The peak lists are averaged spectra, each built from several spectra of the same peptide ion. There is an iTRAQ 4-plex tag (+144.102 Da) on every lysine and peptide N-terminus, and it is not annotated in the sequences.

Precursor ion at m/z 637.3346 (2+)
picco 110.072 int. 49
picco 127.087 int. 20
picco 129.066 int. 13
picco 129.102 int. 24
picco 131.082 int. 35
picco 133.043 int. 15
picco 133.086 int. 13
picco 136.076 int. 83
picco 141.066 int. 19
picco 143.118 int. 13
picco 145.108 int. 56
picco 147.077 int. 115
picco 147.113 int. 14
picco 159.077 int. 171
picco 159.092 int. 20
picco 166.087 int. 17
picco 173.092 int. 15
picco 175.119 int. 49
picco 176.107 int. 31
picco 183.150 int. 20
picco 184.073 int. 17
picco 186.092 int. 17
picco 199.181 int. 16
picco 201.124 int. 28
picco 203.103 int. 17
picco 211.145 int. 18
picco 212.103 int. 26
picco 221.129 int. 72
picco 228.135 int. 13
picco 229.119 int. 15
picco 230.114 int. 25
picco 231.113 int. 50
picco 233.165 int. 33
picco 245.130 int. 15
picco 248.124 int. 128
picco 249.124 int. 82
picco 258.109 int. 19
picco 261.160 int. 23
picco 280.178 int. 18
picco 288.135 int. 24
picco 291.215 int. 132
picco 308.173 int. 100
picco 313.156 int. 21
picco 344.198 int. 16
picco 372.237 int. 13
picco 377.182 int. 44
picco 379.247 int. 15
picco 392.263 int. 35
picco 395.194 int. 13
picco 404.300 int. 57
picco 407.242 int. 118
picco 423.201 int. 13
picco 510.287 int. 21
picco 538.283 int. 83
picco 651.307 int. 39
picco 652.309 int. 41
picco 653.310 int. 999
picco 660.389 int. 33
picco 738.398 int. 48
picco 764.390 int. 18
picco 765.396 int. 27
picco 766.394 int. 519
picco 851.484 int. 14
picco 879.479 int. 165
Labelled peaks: 147.08 is y2, 248.12 is y3, 395.19 is y4, 308.17 is b1, 407.24 is b2, 538.28 is b3, 653.31 is b4, 766.39 is b5, 879.48 is b6, 129.07 is y2-H2O, 230.11 is y3-H2O, 377.18 is y4-H2O, 280.18 is a1, 379.25 is a2, 510.29 is a3, 738.40 is a5, 851.48 is a6, 131.08 is internal-TG-CO, 141.07 is internal-TG-H2O, 159.08 is internal-TG, 201.12 is internal-DI-CO, 221.13 is internal-FT-CO, 229.12 is internal-DI, 231.11 is internal-VM, 233.17 is internal-LF-CO, 249.12 is internal-FT, 261.16 is internal-LF, 136.08 is Y immonium, 145.11 is tag ion
Top hit: YVMDILFTGA
Probability: 99%
Competing matches: nothing close
Modified residues: only the fixed ones; Elemental formula: C57[13C]3H92N11[15N]O16S; Calculated monoisotopic mass: 1272.6546 Da; Intensity explained: 77%; Stretches of unproven order: G9-A10

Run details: The analysed material came from Plasmodium falciparum. These are HCD spectra.